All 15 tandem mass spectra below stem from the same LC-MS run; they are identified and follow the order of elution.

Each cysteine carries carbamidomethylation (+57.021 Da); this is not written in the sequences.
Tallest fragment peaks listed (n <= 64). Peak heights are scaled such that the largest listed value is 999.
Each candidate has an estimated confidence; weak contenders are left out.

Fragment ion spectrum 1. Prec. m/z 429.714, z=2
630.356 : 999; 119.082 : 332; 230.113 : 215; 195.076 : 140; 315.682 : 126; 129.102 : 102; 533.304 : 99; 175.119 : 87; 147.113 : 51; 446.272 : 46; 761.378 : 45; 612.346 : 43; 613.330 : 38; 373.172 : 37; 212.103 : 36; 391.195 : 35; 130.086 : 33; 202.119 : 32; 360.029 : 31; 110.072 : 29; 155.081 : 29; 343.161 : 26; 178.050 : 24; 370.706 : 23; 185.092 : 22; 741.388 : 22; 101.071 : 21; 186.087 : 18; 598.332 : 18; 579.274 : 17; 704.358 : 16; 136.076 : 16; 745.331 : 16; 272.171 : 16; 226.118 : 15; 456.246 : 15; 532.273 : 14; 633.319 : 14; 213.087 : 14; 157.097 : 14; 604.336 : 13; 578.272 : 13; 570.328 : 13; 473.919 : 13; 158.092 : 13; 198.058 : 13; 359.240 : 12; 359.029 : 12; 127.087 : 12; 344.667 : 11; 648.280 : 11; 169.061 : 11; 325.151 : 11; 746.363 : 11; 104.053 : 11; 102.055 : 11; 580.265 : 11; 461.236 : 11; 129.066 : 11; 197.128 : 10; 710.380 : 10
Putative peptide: LPEDDAAK
Confidence: 90%
Next best: none close
Theoretical neutral mass: 857.4131 Da
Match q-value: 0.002
Neutral mass: 857.413 Da
What each peak is:
147.113,y1
648.280,y6
745.331,y7
373.172,y7++
129.102,y1-H2O
130.086,y1-NH3
102.055,Imm-E

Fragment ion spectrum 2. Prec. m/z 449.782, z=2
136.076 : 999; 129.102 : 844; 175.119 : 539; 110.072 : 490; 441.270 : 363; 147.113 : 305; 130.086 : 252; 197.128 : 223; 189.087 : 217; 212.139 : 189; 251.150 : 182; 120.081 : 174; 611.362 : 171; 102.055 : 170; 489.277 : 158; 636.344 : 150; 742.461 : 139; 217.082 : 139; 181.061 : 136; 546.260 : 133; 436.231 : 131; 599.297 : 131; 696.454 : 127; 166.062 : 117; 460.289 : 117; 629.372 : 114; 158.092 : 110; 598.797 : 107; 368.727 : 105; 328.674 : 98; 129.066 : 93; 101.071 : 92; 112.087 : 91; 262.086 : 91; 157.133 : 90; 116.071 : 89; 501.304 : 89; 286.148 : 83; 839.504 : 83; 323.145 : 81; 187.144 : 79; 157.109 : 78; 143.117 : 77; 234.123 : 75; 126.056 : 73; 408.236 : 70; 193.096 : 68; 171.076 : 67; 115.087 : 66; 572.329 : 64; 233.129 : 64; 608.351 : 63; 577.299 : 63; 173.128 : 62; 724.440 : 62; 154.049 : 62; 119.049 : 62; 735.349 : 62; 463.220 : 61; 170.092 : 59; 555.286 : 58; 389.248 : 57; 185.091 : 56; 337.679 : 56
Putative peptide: RLLGGNIR
Confidence: 98%
Next best: none close
Theoretical neutral mass: 897.5508 Da
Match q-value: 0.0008
Neutral mass: 897.549 Da
What each peak is:
175.119,y1
629.372,y6
742.461,y7
611.362,b6
724.440,b7
157.109,y1-H2O
158.092,y1-NH3
212.139,b4-NH3++
696.454,a7
441.270,precursor-NH3++
112.087,Imm-R-NH3

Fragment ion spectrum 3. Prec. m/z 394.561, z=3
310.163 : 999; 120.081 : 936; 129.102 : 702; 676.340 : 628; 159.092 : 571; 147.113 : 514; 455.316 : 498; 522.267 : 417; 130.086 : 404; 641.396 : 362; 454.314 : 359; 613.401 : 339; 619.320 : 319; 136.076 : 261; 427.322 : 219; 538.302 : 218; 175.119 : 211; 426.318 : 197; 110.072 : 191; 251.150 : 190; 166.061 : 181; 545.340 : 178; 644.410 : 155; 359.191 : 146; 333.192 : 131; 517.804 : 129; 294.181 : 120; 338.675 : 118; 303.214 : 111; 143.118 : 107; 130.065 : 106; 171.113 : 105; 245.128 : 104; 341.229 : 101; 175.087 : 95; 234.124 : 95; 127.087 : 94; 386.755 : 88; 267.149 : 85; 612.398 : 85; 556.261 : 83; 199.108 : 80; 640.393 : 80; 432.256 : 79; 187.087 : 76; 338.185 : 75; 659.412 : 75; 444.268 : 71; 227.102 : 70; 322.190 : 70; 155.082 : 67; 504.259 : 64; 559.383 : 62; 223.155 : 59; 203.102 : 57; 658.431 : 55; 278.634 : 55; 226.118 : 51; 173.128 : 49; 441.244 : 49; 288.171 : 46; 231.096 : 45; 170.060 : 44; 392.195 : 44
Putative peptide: FFDKVIEKR
Confidence: 99%
Next best: none close
Theoretical neutral mass: 1180.6604 Da
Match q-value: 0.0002
Neutral mass: 1180.661 Da
What each peak is:
175.119,y1
303.214,y2
432.256,y3
545.340,y4
644.410,y5
386.755,y6++
444.268,y7++
517.804,y8++
619.320,b5-H2O
310.163,b5-H2O++
267.149,a2
120.081,Imm-F

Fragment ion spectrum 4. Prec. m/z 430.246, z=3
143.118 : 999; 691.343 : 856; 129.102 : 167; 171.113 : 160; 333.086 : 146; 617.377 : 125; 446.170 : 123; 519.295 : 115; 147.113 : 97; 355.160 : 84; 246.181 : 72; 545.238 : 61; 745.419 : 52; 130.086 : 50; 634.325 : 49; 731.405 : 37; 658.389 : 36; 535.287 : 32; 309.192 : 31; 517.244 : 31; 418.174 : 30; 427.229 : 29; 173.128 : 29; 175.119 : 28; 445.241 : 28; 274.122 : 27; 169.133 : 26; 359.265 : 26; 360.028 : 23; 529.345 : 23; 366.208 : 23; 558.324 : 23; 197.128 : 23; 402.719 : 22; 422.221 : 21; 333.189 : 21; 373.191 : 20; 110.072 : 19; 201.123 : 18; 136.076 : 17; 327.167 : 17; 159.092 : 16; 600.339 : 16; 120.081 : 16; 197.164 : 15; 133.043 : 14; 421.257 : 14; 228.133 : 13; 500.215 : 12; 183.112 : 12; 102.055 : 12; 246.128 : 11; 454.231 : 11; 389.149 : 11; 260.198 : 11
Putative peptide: KSQTLPVTTWK
Confidence: 90%
Next best: none close
Theoretical neutral mass: 1287.7187 Da
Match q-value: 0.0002
Neutral mass: 1287.716 Da
What each peak is:
147.113,y1
333.189,y2
535.287,y4
731.405,y6
366.208,y6++
445.241,b4
558.324,b5
129.102,y1-H2O
130.086,y1-NH3
327.167,b3-NH3
427.229,b4-H2O
159.092,Imm-W
Likely interfering peptide: GLGDCLVK, charge 2, m/z 431.23; its peaks: b2 171.113, b3 228.133, y2 246.181, y3 359.265, y4 519.295, y5 634.325, y6 691.343

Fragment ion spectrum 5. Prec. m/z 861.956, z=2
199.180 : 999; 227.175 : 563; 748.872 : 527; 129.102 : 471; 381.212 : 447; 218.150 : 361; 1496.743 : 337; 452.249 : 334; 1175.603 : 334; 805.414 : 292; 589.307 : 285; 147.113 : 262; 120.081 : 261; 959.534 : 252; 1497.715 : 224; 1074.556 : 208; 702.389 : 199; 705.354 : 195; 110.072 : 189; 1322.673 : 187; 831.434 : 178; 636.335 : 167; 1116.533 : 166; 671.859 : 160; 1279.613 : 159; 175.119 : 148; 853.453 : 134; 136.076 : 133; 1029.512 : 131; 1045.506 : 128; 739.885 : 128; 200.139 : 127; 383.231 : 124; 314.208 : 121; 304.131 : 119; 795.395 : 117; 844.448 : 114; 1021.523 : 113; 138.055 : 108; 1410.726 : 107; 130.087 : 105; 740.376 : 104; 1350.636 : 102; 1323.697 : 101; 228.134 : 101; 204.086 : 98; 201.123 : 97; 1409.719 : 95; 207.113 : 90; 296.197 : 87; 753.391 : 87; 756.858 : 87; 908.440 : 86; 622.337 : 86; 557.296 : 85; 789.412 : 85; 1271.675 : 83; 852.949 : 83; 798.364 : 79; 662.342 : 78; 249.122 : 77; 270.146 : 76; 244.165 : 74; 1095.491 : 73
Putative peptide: ILSSFTDKELHAYAK
Confidence: 99%
Next best: none close
Theoretical neutral mass: 1721.8988 Da
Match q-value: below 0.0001
Neutral mass: 1721.897 Da
What each peak is:
147.113,y1
218.150,y2
381.212,y3
452.249,y4
589.307,y5
702.389,y6
831.434,y7
959.534,y8
1074.556,y9
1175.603,y10
1322.673,y11
1409.719,y12
705.354,y12++
1496.743,y13
748.872,y13++
805.414,y14++
227.175,b2
314.208,b3
1021.523,b9
1271.675,b11
636.335,b11++
671.859,b12++
753.391,b13++
129.102,y1-H2O
130.087,y1-NH3
200.139,y2-H2O
201.123,y2-NH3
296.197,b3-H2O
383.231,b4-H2O
199.180,a2
852.949,precursor-H2O++
853.453,precursor-NH3++
249.122,int(FT)
110.072,Imm-H
120.081,Imm-F
136.076,Imm-Y
1410.726,y12 isotope

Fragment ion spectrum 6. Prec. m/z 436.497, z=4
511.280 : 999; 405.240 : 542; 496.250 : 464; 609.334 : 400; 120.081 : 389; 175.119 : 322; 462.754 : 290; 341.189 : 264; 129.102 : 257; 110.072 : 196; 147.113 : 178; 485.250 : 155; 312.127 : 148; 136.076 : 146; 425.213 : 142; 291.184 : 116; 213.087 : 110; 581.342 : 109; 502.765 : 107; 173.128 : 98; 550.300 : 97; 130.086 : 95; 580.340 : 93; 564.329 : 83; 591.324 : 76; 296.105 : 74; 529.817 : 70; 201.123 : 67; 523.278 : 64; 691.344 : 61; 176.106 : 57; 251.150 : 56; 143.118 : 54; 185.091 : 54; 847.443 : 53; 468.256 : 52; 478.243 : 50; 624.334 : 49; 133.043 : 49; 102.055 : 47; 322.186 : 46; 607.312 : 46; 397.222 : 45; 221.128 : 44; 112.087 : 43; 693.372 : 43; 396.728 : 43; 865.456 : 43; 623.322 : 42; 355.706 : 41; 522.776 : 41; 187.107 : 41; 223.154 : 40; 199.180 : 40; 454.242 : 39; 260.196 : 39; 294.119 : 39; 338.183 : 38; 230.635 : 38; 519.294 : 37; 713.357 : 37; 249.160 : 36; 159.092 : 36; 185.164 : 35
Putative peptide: SSHIALIPDVEHIRR
Confidence: 99%
Next best: none close
Theoretical neutral mass: 1741.9588 Da
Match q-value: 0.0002
Neutral mass: 1741.959 Da
What each peak is:
175.119,y1
291.184,y4++
355.706,y5++
405.240,y6++
462.754,y7++
511.280,y8++
341.189,y8+++
312.127,b3
425.213,b4
496.250,b5
609.334,b6
693.372,y5-NH3
396.728,y6-NH3++
454.242,y7-NH3++
502.765,y8-NH3++
294.119,b3-H2O
478.243,b5-H2O
591.324,b6-H2O
397.222,a4
468.256,a5
581.342,a6
185.091,int(PD-CO)
213.087,int(PD)
223.154,int(HI-CO)
251.150,int(HI)
322.186,int(HIA)
338.183,int(SHI)
691.344,int(PDVEHI)
102.055,Imm-E
110.072,Imm-H
112.087,Imm-R-NH3

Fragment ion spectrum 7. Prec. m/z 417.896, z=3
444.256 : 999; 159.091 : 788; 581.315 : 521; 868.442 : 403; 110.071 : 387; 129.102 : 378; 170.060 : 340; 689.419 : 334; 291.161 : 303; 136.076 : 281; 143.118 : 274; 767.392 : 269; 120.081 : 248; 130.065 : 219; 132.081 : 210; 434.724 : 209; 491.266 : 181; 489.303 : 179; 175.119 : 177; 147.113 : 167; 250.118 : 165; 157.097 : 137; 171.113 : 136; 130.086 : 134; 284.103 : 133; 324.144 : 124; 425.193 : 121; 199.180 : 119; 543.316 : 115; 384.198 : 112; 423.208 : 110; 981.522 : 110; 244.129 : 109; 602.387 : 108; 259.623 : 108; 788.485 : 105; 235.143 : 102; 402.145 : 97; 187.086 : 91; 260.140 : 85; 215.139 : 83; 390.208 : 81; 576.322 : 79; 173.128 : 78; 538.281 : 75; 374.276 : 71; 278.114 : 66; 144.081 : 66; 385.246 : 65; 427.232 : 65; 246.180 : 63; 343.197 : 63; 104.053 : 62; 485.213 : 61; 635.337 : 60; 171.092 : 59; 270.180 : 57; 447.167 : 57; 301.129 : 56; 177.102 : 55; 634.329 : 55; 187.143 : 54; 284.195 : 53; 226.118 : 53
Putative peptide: WNYVSLDKVK
Confidence: 99%
Next best: none close
Theoretical neutral mass: 1250.6659 Da
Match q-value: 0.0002
Neutral mass: 1250.666 Da
What each peak is:
147.113,y1
246.180,y2
374.276,y3
489.303,y4
602.387,y5
689.419,y6
788.485,y7
301.129,b2
129.102,y1-H2O
130.086,y1-NH3
284.103,b2-NH3
447.167,b3-NH3
343.197,int(DKV)
136.076,Imm-Y
159.091,Imm-W
Likely interfering peptide: VGIITWHPTAR, charge 3, m/z 417.57; its peaks: b2 157.097, y1 175.119, b3 270.180, y4 444.256, y5 581.315, y6 767.392, y7 868.442, y8 981.522

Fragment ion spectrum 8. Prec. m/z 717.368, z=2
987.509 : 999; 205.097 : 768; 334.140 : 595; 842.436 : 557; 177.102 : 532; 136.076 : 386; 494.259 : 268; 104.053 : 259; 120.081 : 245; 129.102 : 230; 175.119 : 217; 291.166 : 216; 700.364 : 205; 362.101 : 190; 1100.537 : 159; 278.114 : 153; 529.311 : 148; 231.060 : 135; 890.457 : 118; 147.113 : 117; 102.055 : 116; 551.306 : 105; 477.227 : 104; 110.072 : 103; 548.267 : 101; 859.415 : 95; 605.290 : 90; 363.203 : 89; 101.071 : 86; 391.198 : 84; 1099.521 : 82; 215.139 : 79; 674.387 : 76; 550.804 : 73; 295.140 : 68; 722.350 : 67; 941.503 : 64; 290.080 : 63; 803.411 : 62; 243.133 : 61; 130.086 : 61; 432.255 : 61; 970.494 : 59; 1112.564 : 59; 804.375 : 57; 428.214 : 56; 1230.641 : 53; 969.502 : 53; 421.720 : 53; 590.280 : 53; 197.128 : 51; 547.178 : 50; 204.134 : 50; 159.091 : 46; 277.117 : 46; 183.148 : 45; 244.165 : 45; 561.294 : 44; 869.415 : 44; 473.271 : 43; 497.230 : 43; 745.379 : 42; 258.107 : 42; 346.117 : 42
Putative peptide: GFELPSEIEREK
Confidence: 99%
Next best: none close
Theoretical neutral mass: 1432.7198 Da
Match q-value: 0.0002
Neutral mass: 1432.721 Da
What each peak is:
147.113,y1
432.255,y3
561.294,y4
674.387,y5
890.457,y7
987.509,y8
494.259,y8++
550.804,y9++
205.097,b2
334.140,b3
129.102,y1-H2O
130.086,y1-NH3
969.502,y8-H2O
177.102,a2
215.139,int(EL-CO)
243.133,int(EL)
277.117,int(FE)
102.055,Imm-E
120.081,Imm-F

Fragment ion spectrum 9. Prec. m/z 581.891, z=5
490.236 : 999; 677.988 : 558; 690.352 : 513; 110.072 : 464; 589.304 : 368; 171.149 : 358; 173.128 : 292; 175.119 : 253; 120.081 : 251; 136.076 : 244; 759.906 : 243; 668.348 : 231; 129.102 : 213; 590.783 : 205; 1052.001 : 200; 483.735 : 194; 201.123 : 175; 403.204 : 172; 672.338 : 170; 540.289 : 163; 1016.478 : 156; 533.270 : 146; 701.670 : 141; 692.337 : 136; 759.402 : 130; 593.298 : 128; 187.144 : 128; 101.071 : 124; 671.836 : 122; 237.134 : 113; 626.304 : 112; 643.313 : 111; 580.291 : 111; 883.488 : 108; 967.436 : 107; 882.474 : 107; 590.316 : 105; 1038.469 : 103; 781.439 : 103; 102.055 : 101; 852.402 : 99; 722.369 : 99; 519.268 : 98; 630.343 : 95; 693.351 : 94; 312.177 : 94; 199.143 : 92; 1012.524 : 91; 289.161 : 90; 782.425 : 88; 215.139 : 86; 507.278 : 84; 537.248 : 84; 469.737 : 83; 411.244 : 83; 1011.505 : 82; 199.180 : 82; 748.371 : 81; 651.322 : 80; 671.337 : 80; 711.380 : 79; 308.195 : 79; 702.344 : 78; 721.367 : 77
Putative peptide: HVDKGTAEGAVDAMLVHGQDAITVSNGGR
Confidence: 99%
Next best: none close
Theoretical neutral mass: 2904.4148 Da
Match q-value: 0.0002
Neutral mass: 2904.419 Da
What each peak is:
175.119,y1
289.161,y3
403.204,y4
490.236,y5
589.304,y6
690.352,y7
237.134,b2
483.735,b10++
533.270,b11++
590.783,b12++
626.304,b13++
748.371,b15++
1016.478,b20++
677.988,b20+++
1052.001,b21++
701.670,b21+++
672.338,y7-H2O
519.268,b5-H2O
692.337,b7-NH3
173.128,int(TV-CO)
187.144,int(IT-CO)
201.123,int(TV)
215.139,int(IT)
101.071,Imm-Q
102.055,Imm-E
110.072,Imm-H
Likely interfering peptide: VVDFAHHLEHVTPPLAQETLQEVHR, charge 5, m/z 581.31; its peaks: b2 199.143, y2 312.177, y3 411.244, y4 540.289, y5 668.348, y7 882.474

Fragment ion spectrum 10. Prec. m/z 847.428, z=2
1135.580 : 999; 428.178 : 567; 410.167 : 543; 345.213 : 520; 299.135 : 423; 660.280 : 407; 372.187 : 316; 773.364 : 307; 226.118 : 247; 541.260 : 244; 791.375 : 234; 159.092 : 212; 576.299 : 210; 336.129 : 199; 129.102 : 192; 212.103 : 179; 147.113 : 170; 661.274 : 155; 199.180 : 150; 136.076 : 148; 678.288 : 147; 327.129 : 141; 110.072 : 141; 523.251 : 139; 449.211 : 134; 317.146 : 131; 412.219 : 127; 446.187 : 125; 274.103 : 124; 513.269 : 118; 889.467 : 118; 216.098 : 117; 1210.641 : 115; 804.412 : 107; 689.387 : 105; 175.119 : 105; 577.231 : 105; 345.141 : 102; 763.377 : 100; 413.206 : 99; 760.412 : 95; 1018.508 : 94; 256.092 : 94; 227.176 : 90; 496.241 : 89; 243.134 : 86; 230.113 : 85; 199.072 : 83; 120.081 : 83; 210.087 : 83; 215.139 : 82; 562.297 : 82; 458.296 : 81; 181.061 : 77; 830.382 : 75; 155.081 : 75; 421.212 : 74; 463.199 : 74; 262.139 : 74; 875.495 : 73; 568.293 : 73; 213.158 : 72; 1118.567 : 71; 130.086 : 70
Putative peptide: ESGATIPSFMNTIPTK
Confidence: 90%
Next best: none close
Theoretical neutral mass: 1692.8393 Da
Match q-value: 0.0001
Neutral mass: 1692.841 Da
What each peak is:
147.113,y1
345.213,y3
458.296,y4
1135.580,y10
568.293,y10++
274.103,b3
345.141,b4
446.187,b5
129.102,y1-H2O
130.086,y1-NH3
199.072,b2-H2O
256.092,b3-H2O
327.129,b4-H2O
428.178,b5-H2O
541.260,b6-H2O
317.146,a4
212.103,int(GAT-H2O)
216.098,int(SGA)
230.113,int(GAT)
463.199,int(PSFM)
678.288,int(PSFMNT)
120.081,Imm-F

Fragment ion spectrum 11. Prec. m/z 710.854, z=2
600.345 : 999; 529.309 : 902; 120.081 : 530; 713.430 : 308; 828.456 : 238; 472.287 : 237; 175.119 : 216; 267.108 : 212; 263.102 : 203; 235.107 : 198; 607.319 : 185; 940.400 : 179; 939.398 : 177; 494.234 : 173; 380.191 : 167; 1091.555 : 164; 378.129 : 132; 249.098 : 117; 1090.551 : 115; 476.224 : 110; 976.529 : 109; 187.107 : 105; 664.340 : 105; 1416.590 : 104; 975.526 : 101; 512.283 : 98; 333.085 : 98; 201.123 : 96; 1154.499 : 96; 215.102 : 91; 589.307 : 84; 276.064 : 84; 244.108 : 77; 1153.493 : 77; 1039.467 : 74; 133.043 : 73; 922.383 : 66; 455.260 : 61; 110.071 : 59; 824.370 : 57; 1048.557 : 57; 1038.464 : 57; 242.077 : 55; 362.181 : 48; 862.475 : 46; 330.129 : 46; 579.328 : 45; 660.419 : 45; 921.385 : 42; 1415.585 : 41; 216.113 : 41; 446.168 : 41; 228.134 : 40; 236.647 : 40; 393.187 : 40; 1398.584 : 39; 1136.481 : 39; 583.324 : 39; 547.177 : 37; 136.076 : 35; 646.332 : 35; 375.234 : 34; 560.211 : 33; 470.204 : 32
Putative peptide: GWEWSDFRPLK
Confidence: 90%
Next best: none close
Theoretical neutral mass: 1419.6935 Da
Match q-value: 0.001
Neutral mass: 1419.693 Da
What each peak is:
660.419,y5
862.475,y7
1048.557,y8
589.307,y9++
244.108,b2
216.113,a2
120.081,Imm-F
Likely interfering peptide: EHINLGCDVDFDIAGPSIR, charge 3, m/z 710.01; its peaks: y1 175.119, b2 267.108, y3 375.234, b3 380.191, y4 472.287, b4 494.234, y5 529.309, y6 600.345, b5 607.319, b6 664.340, y7 713.430, b7 824.370, y8 828.456, b8 939.398, y9 975.526, b9 1038.464, y10 1090.551, b10 1153.493, b12 1415.585

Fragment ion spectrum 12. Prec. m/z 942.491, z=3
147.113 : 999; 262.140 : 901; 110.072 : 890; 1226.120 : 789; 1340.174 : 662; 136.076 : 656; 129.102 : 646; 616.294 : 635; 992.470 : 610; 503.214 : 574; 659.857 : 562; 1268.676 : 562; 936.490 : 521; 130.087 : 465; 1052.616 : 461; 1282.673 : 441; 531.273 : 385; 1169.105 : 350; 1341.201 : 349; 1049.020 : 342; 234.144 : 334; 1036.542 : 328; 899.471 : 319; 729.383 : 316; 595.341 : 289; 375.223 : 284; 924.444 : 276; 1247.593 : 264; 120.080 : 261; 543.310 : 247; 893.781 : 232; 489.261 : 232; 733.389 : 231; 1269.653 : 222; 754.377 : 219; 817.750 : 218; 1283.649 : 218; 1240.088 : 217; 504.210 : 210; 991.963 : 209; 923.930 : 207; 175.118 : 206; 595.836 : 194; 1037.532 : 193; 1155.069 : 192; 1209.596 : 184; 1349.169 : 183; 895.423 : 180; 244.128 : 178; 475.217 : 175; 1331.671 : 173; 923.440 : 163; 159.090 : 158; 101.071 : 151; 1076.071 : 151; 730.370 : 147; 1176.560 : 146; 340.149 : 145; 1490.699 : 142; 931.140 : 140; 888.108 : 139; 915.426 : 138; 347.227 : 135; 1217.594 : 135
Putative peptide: EGSTVVRPLLHEFLADRETWNIDK
Confidence: 99%
Next best: none close
Theoretical neutral mass: 2824.4508 Da
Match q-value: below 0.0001
Neutral mass: 2824.451 Da
What each peak is:
147.113,y1
262.140,y2
375.223,y3
489.261,y4
531.273,y8++
1176.560,y9
1247.593,y10
754.377,y12++
899.471,y23+++
729.383,b7
1052.616,b10
595.341,b11++
659.857,b12++
733.389,b13++
1076.071,b19++
1169.105,b20++
1226.120,b21++
1282.673,b22++
1340.174,b23++
129.102,y1-H2O
130.087,y1-NH3
244.128,y2-H2O
1490.699,y12-NH3
1217.594,b21-NH3++
1331.671,b23-NH3++
936.490,precursor-H2O+++
110.072,Imm-H
120.080,Imm-F
159.090,Imm-W

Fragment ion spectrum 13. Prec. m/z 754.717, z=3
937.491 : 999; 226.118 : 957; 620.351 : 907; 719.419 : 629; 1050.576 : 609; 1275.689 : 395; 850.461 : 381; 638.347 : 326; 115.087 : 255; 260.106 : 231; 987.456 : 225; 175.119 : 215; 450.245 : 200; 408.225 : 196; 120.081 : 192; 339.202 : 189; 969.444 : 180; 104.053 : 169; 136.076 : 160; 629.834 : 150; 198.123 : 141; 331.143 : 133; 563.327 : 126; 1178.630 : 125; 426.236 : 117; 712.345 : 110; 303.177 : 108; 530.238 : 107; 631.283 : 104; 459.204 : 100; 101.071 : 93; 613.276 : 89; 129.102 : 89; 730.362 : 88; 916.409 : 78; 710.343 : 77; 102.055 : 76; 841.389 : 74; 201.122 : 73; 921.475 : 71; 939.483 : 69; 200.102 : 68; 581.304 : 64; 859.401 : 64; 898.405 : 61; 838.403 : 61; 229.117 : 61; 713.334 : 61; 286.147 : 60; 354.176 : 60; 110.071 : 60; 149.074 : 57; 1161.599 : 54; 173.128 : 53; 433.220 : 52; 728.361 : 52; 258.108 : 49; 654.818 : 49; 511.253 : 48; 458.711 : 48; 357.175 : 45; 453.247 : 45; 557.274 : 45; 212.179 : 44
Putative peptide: MQAQATVEGAPQLSMVGLFQR
Confidence: 99%
Next best: none close
Theoretical neutral mass: 2261.1297 Da
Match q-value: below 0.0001
Neutral mass: 2261.129 Da
What each peak is:
175.119,y1
303.177,y2
450.245,y3
563.327,y4
620.351,y5
719.419,y6
850.461,y7
937.491,y8
1050.576,y9
1178.630,y10
1275.689,y11
638.347,y11++
260.106,b2
331.143,b3
459.204,b4
530.238,b5
631.283,b6
730.362,b7
859.401,b8
987.456,b10
433.220,y3-NH3
1161.599,y10-NH3
581.304,y10-NH3++
629.834,y11-NH3++
613.276,b6-H2O
712.345,b7-H2O
713.334,b7-NH3
841.389,b8-H2O
898.405,b9-H2O
969.444,b10-H2O
173.128,int(TV-CO)
198.123,int(PQ-CO)
200.102,int(QA)
201.122,int(TV)
226.118,int(PQ)
229.117,int(VE)
258.108,int(EGA)
339.202,int(PQL)
354.176,int(GAPQ)
357.175,int(VEGA)
426.236,int(PQLS)
557.274,int(PQLSM)
101.071,Imm-Q
102.055,Imm-E
104.053,Imm-M
120.081,Imm-F

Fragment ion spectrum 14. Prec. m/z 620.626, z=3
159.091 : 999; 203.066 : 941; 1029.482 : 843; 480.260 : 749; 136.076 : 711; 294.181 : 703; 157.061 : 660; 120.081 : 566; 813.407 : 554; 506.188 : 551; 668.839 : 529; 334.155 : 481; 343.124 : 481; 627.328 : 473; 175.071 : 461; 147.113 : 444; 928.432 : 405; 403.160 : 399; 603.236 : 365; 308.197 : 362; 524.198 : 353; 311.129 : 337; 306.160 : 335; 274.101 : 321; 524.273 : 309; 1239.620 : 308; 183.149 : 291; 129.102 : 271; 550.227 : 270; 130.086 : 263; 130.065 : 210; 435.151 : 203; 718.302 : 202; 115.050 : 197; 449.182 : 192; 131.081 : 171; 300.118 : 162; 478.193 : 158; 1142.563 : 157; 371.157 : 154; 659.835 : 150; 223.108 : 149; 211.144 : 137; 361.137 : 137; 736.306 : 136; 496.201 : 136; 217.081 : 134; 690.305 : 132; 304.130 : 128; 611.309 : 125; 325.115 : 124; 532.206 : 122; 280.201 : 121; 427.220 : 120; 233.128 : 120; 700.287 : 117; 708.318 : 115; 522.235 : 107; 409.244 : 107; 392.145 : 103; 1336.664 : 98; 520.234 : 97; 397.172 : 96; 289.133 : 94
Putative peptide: SDASYPPITDWFWFK
Confidence: 99%
Next best: none close
Theoretical neutral mass: 1858.8566 Da
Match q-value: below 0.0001
Neutral mass: 1858.856 Da
What each peak is:
147.113,y1
294.181,y2
480.260,y3
627.328,y4
813.407,y5
928.432,y6
1029.482,y7
1142.563,y8
1239.620,y9
1336.664,y10
668.839,y10++
203.066,b2
274.101,b3
361.137,b4
524.198,b5
718.302,b7
129.102,y1-H2O
130.086,y1-NH3
611.309,y9-H2O++
659.835,y10-H2O++
343.124,b4-H2O
506.188,b5-H2O
603.236,b6-H2O
700.287,b7-H2O
175.071,a2
496.201,a5
690.305,a7
183.149,int(PI-CO)
211.144,int(PI)
217.081,int(TD)
306.160,int(WF-CO)
308.197,int(PPI)
334.155,int(WF)
403.160,int(TDW)
409.244,int(PPIT)
427.220,int(PITD)
449.182,int(DWF)
520.234,int(WFW)
524.273,int(PPITD)
550.227,int(TDWF)
120.081,Imm-F
136.076,Imm-Y
159.091,Imm-W

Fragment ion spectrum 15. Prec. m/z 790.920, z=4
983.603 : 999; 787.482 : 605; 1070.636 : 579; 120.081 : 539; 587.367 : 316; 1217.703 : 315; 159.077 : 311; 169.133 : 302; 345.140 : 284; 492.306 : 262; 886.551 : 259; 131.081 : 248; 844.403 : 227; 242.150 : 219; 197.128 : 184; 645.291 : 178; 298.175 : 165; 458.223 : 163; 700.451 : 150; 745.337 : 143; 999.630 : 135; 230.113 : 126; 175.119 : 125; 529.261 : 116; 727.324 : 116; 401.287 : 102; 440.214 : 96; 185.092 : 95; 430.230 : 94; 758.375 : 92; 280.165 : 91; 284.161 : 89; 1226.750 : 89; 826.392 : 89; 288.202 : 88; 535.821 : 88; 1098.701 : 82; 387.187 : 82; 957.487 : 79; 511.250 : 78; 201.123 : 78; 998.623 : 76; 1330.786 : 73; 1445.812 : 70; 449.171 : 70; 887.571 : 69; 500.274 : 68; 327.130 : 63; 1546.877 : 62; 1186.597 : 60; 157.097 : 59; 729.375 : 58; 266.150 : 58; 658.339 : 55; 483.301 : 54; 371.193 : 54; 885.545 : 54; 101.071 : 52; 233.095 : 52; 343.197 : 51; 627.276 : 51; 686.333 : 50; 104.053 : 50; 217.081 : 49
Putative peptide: SAADIASEVLQTPVTMTDLFSPVSIWLLR
Confidence: 99%
Next best: none close
Theoretical neutral mass: 3159.6526 Da
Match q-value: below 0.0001
Neutral mass: 3159.651 Da
What each peak is:
175.119,y1
288.202,y2
401.287,y3
587.367,y4
700.451,y5
787.482,y6
886.551,y7
983.603,y8
492.306,y8++
1070.636,y9
535.821,y9++
1217.703,y10
1330.786,y11
1445.812,y12
159.077,b2
230.113,b3
345.140,b4
458.223,b5
529.261,b6
745.337,b8
844.403,b9
957.487,b10
1186.597,b12
483.301,y8-H2O++
327.130,b4-H2O
440.214,b5-H2O
511.250,b6-H2O
727.324,b8-H2O
826.392,b9-H2O
131.081,a2
430.230,a5
157.097,int(SP-CO)
169.133,int(PV-CO)
185.092,int(SP)
197.128,int(PV)
201.123,int(VT)
217.081,int(SE)
233.095,int(TM)
242.150,int(LQ)
266.150,int(SPV-H2O)
280.165,int(TPV-H2O)
284.161,int(SPV)
298.175,int(TPV)
343.197,int(LQT)
371.193,int(AADI)
387.187,int(DIAS)
449.171,int(TMTD)
645.291,int(PVTMTD)
101.071,Imm-Q
104.053,Imm-M
120.081,Imm-F

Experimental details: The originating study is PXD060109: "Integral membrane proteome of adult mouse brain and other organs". The sample analysed here came from Mus musculus. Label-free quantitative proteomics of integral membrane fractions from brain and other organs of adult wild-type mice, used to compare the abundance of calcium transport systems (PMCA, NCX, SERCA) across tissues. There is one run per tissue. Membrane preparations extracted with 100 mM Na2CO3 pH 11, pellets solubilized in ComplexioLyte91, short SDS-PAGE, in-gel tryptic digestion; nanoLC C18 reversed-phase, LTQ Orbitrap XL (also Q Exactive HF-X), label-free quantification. The digesting enzyme was trypsin.